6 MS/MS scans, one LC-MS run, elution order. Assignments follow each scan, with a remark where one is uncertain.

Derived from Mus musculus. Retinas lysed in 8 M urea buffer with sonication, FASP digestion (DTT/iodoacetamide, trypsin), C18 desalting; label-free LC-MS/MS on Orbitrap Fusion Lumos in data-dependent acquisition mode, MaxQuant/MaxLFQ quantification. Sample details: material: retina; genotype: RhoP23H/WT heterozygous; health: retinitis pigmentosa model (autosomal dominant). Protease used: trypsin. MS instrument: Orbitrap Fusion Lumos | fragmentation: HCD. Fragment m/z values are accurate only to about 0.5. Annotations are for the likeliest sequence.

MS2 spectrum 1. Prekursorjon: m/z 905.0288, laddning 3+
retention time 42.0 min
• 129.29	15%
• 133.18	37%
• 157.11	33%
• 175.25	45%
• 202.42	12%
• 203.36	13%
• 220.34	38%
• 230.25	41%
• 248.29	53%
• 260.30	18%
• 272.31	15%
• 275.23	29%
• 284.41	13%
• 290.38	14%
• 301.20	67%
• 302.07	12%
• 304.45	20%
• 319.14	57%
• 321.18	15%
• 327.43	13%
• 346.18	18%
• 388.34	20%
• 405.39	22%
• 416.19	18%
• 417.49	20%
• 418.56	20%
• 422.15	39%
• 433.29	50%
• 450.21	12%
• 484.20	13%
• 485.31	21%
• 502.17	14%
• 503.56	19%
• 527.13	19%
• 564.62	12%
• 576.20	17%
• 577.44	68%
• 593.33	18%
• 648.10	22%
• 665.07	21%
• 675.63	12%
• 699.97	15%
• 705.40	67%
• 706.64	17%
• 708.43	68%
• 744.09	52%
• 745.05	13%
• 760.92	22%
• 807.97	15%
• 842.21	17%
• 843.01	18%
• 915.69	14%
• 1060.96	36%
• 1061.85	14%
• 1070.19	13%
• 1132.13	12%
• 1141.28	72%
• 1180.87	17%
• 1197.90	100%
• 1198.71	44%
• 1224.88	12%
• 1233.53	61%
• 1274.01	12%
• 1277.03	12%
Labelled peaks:
- 175.25: y_1 +R
- 304.45: y_2 +E
- 417.49: y_3 +I
- 577.44: y_4 +C(+57.02)
- 705.40: y_5 +Q
- 422.15: y_6^2+ +H
- 665.07: y_10^2+
- 708.43: y_11^2+ +S
- 744.09: y_12^2+ +A
- 807.97: y_13^2+ +Q
- 760.92: y_18^3+
- 248.29: b_2 +C(+57.02)S
- 319.14: b_3 +A
- 433.29: b_4 +N
- 593.33: b_5 +C(+57.02)
- 157.11: y_1-18
- 301.20: b_3-18
- 416.19: b_4-17
- 576.20: b_5-17
- 133.18: a_1
- 220.34: a_2
- 1197.90: y_19^2+ or y_9
Rank 1: C(+57.02)SANC(+57.02)C(+57.02)EDTQASMQQVHQC(+57.02)IER at M+1
Match probability: 0.40
Competing matches: C(+57.02)SANC(+57.02)C(+57.02)EDTQASMQQ(+0.98)VHQC(+57.02)IER - 0.20; C(+57.02)SANC(+57.02)C(+57.02)EDTQASMQ(+0.98)QVHQC(+57.02)IER - 0.10; C(+57.02)SANC(+57.02)C(+57.02)EDTQ(+0.98)ASMQQVHQC(+57.02)IER - 0.05

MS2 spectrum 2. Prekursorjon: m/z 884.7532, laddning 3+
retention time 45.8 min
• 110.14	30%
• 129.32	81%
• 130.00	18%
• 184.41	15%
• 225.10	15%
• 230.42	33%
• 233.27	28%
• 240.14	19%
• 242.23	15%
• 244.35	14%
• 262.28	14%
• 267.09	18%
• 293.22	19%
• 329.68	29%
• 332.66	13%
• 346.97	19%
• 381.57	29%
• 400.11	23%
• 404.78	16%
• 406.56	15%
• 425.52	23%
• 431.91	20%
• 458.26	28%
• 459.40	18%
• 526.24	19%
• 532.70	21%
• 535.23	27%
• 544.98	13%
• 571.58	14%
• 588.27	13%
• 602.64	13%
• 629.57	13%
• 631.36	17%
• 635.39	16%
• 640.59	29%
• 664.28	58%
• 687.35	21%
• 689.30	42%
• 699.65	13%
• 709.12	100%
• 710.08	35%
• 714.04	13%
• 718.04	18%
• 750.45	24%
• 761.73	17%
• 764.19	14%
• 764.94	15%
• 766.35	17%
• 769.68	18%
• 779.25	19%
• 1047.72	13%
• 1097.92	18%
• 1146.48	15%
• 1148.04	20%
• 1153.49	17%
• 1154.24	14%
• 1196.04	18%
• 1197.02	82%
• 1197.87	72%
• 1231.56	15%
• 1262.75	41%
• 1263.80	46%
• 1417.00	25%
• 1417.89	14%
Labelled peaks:
- 535.23: y_4
- 664.28: y_5 +E
- 332.66: y_5^2+
- 779.25: y_6 +D
- 640.59: y_10^2+
- 709.12: y_11^2+ +H
- 1153.49: y_18^2+
- 1197.02: y_19^2+ +S
- 346.97: b_3 +KMS
- 230.42: b_4^2+ +I
- 588.27: b_5 +Q
- 110.14: immonium H
Rank 1: KMSIQEYELIHQDKEDESC(+57.02)LR at M+1
Match probability: 0.55
Competing matches: KMSIQ(+0.98)EYELIHQDKEDESC(+57.02)LR - 0.15; KMSIQEYELIHQ(+0.98)DKEDESC(+57.02)LR - 0.15
Protein: Phosducin (Pdc, Q9QW08)

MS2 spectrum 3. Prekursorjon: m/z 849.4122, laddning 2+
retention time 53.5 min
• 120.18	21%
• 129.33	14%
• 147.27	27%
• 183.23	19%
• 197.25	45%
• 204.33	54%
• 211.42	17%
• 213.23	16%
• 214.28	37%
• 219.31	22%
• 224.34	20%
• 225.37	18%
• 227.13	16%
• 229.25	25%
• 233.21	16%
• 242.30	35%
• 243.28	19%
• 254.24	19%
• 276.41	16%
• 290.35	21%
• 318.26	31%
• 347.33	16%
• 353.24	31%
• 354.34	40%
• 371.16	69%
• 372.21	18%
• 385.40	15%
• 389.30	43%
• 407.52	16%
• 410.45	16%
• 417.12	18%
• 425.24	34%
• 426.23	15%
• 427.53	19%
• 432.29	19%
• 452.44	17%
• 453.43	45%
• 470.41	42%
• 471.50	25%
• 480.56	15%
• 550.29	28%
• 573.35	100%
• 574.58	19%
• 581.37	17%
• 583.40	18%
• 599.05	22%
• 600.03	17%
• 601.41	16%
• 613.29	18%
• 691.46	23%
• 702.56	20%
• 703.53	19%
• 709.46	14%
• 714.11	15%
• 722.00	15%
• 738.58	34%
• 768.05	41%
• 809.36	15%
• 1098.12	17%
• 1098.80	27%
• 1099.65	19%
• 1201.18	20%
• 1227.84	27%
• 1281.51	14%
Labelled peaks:
- 147.27: y_1 +K
- 276.41: y_2 +E
- 347.33: y_3 +A
- 573.35: y_5 +PE
- 702.56: y_6 +E
- 1098.80: y_10
- 1227.84: y_11 +E
- 242.30: b_2 +QL
- 371.16: b_3 +E
- 470.41: b_4 +V
- 129.33: y_1-18
- 224.34: b_2-18
- 353.24: b_3-18
- 354.34: b_3-17
- 452.44: b_4-18
- 453.43: b_4-17
- 581.37: b_5-18
- 214.28: a_2
- 372.21: b_3 M+1
- 1099.65: y_10 M+1
Rank 1: QLEVEPEGLEPEAEK at M+1
Match probability: 0.45
Competing matches: none

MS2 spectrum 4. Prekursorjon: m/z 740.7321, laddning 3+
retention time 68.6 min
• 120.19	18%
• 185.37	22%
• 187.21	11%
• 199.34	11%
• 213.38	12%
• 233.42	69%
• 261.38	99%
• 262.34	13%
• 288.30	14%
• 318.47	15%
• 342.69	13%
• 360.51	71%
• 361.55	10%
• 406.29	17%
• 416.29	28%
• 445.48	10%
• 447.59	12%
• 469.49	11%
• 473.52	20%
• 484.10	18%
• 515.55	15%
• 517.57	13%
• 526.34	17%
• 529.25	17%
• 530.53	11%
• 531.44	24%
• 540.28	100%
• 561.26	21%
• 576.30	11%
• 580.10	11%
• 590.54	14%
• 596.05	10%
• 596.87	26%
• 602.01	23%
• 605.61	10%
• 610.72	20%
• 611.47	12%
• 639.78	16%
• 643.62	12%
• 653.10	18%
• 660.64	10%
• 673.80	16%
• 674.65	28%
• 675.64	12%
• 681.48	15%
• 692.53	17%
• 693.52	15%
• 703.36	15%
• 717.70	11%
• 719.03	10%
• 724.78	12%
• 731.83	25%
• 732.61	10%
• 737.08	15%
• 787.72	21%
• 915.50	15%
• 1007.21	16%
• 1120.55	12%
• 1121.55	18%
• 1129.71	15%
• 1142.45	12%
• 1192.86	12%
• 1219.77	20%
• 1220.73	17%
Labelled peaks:
- 915.50: y_9
- 540.28: b_10^2+
- 596.87: b_11^2+ +L
- 717.70: b_14^2+ +IGA
- 531.44: b_10-18^2+
Rank 1: GHLDNISNN(+0.98)LLIGAINIENGK
Match probability: 0.30
Competing matches: GHLDNISN(+0.98)NLLIGAINIENGK - 0.25; GHLDNISNNLLIGAINIENGK at M+1 - 0.25; GHLDN(+0.98)ISNNLLIGAINIENGK - 0.05
Protein: Aconitate hydratase, mitochondrial (Aco2, Q99KI0)

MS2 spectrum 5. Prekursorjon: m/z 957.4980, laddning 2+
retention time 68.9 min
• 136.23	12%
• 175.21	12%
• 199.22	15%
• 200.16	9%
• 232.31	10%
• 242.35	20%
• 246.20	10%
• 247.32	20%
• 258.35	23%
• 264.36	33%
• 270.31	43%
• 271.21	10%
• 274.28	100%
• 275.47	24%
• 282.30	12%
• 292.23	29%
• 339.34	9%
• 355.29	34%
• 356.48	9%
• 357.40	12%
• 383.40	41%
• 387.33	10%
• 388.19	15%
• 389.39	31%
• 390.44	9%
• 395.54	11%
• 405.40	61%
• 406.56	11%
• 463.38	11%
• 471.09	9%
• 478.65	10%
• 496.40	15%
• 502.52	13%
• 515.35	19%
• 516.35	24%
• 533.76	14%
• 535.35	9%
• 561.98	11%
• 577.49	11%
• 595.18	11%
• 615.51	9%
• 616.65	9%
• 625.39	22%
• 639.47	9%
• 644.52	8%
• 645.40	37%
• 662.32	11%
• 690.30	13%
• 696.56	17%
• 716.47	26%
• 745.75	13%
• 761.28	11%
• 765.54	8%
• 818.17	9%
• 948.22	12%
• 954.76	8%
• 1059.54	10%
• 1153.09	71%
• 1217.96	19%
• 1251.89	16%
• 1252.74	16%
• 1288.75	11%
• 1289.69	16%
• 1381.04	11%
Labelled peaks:
- 175.21: y_1 +R
- 232.31: y_2 +G
- 463.38: y_4 +C(+57.02)A
- 1059.54: y_10
- 1288.75: y_13 +ASA
- 199.22: b_2 +TP
- 270.31: b_3 +A
- 383.40: b_4 +I
- 496.40: b_5 +L
- 625.39: b_6 +E
- 696.56: b_7 +A
- 765.54: b_8-18
- 242.35: a_3
- 355.29: a_4
- 948.22: precursor-18^2+
Rank 1: TPAILEASAGAIQNLC(+57.02)AGR at M+1
Match probability: 0.90
Competing matches: none

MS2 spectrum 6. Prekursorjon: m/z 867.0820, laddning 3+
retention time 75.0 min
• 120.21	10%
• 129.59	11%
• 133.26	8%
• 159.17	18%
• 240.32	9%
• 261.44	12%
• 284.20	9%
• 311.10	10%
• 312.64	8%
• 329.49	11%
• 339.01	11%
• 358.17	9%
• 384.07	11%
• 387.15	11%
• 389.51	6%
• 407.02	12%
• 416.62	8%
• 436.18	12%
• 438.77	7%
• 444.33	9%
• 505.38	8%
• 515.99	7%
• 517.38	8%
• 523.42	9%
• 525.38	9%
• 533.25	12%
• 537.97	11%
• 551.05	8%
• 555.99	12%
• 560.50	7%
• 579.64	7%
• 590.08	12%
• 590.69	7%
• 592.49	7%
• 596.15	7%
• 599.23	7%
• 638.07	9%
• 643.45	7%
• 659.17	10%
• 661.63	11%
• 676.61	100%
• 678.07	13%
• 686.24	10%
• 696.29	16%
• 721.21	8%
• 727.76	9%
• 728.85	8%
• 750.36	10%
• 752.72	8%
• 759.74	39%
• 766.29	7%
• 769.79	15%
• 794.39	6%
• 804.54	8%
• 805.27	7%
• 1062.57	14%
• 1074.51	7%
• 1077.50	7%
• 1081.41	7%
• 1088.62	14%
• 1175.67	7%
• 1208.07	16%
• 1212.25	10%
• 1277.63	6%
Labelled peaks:
- 329.49: y_3 +GPR
- 579.64: y_5 +YS
- 676.61: y_6 +P
- 339.01: y_6^2+
- 438.77: y_8^2+ +AQ(+0.98)
- 1062.57: y_10 +GE
- 759.74: y_14^2+
- 129.59: b_2^2+ +EK
- 387.15: b_3 +E
- 590.08: b_9^2+
- 1277.63: b_10 +V
- 696.29: b_11^2+ +L
- 769.79: b_12^2+ +M(+15.99)
- 240.32: b_2-18
- 517.38: b_4-17
- 120.21: immonium F
- 159.17: immonium W
Rank 1: EKEFFDVWPVLM(+15.99)GEAQ(+0.98)PYSGPR
Match probability: 0.75
Competing matches: EKEFFDVWPVLM(+15.99)GEAQPYSGPR at M+1 - 0.20
Protein: Rod cGMP-specific 3',5'-cyclic phosphodiesterase subunit beta (Pde6b, P23440)